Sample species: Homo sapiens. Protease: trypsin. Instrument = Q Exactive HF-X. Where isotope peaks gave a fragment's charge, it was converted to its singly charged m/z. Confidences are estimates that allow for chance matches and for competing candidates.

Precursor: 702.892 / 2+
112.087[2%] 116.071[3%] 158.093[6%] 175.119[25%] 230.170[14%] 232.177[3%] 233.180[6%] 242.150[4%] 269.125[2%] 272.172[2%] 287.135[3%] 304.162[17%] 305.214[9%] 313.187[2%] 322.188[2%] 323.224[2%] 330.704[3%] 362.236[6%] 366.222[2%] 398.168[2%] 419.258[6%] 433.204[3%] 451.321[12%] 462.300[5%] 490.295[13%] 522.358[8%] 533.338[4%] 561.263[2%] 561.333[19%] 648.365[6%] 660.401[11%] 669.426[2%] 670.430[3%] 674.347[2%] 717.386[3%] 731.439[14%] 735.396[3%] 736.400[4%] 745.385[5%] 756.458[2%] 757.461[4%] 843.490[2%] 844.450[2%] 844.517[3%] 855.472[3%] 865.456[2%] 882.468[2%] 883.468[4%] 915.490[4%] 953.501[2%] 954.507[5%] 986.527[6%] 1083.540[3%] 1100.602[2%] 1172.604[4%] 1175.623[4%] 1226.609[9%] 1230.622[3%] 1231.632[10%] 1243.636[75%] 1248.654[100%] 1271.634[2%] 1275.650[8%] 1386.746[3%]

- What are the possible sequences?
  [+304.2071]-NAAVALQEER
Match confidence: 99%

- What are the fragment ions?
  - y1, 175.119
- b3, 561.333
- y2, 304.162
- b5, 731.439
- b2, 490.295
- b4, 660.401
- cleaved tag, 305.214
- y9, 986.527
- b1, 419.258
- y1-NH3, 158.093
- a2, 462.300
- y6, 745.385
- y8, 915.490
- internal-AAV, 242.150
- a3, 533.338
- b6, 844.517
- y2-NH3, 287.135
- y3, 433.204
- y4, 561.263
- immonium R-NH3, 112.087
- y7, 844.450
- y5, 674.347
- internal-ALQ, 313.187

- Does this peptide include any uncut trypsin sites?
  None present.

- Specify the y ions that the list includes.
  y1, y2, y3, y4, y5, y6, y7, y8 and y9.

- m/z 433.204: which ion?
  The ion y3 accounts for m/z 433.204: the last 3 residues (EER), charge 1+.